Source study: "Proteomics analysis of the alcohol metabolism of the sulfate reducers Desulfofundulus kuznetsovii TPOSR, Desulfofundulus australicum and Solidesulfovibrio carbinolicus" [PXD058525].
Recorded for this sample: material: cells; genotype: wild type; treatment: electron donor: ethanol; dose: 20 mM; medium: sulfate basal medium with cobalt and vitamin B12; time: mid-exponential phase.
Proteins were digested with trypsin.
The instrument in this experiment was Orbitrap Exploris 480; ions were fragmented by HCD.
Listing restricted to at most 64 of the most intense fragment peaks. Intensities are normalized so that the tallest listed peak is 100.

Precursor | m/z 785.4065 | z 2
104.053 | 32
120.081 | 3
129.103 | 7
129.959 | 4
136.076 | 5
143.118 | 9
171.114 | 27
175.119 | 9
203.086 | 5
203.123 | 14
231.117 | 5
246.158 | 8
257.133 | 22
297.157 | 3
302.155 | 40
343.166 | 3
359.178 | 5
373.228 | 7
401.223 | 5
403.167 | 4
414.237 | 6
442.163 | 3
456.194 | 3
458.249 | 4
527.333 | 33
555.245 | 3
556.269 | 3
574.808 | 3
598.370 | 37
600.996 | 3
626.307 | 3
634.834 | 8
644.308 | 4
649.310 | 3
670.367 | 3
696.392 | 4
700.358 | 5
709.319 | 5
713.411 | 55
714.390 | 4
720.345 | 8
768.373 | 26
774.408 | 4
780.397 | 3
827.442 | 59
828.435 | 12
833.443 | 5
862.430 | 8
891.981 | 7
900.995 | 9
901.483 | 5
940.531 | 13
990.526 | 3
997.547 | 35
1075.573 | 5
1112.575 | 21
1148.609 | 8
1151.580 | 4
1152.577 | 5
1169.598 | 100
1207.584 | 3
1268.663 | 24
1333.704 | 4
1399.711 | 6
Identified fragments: 104.053 [Imm-M]; 143.118 [a2]; 171.114 [b2]; 175.119 [y1]; 203.086 [internal AM]; 203.123 [internal MV-CO]; 231.117 [internal MV]; 246.158 [y2]; 302.155 [b3]; 343.166 [internal IND]; 359.178 [internal AMVG]; 373.228 [a4]; 401.223 [b4]; 403.167 [internal MVGD]; 458.249 [b5]; 527.333 [y5]; 598.370 [y6]; 634.834 [y13++]; 700.358 [y14++]; 827.442 [y8]; 940.531 [y9]; 997.547 [y10]; 1112.575 [y11]; 1151.580 [y12-H2O]; 1152.577 [y12-NH3]; 1169.598 [y12]; 1268.663 [y13]; 1399.711 [y14]
Ranking:
  VAMVGDGINDAPALAR, probability 90%
Mods: none | Molecular formula: C66H112N20O22S | Theoretical neutral mass: 1568.7981 Da | Bonds covered: 11 of 15 | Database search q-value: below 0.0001 | Neutral mass: 1568.798 Da | Order taken from the database: V1-A2, N9-D10, P12-L14